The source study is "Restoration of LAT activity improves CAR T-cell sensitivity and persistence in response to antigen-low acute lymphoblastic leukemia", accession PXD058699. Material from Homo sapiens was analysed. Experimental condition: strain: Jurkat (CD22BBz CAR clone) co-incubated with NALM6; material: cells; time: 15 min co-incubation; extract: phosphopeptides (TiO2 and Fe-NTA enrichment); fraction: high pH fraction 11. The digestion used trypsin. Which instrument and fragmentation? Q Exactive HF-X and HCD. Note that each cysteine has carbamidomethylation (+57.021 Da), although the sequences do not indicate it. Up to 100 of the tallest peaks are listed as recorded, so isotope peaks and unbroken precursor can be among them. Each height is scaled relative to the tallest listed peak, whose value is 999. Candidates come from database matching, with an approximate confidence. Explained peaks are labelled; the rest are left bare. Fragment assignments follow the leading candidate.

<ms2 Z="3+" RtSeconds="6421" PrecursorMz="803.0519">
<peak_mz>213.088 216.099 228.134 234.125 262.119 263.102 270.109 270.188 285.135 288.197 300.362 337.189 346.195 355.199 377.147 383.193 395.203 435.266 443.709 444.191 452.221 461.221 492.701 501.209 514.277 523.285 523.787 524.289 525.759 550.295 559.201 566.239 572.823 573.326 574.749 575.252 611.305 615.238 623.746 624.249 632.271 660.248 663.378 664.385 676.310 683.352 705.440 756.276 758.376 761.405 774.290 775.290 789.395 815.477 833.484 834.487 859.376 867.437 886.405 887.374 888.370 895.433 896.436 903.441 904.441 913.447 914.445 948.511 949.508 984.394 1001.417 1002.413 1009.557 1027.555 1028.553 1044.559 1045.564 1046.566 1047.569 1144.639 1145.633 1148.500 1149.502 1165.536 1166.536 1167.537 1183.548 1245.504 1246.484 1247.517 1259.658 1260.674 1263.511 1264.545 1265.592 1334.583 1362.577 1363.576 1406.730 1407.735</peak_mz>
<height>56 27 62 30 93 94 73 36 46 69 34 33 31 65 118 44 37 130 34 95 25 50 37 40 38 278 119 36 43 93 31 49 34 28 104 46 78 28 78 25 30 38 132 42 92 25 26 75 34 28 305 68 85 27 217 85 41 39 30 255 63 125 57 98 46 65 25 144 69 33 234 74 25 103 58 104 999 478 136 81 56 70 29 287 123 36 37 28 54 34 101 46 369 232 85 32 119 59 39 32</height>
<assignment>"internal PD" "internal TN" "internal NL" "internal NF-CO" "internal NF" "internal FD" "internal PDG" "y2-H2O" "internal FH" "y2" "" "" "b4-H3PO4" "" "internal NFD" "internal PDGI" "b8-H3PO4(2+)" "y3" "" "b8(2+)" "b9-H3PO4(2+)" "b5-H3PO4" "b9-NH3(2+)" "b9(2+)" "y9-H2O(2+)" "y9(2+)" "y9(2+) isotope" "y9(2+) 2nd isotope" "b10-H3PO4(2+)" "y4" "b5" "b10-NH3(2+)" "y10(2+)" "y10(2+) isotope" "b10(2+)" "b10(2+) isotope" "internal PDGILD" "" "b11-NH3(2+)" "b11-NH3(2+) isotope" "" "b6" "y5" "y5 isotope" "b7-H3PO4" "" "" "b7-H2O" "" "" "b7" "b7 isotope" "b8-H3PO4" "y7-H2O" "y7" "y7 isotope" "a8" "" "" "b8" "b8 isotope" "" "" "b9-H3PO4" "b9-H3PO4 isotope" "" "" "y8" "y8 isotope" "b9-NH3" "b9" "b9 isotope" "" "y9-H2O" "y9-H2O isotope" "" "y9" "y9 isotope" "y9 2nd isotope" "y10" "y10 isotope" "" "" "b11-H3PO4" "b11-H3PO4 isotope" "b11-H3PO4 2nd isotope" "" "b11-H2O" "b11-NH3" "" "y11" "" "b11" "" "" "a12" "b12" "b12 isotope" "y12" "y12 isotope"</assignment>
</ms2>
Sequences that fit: {"R(+6)GGS(ph)DTNLNFDVPDGILDFHK(+4)": 0.99}
Modifications: a heavy SILAC label on R1, phosphorylation on S4 and a SILAC label on K21
Chemical formula: C95[13C]6H150[2H]4N29O37P
Organism: Homo sapiens
Precursor neutral mass: 2406.134 Da
Residues whose order the peaks leave open: R1-D5, G15-I16, H20-K21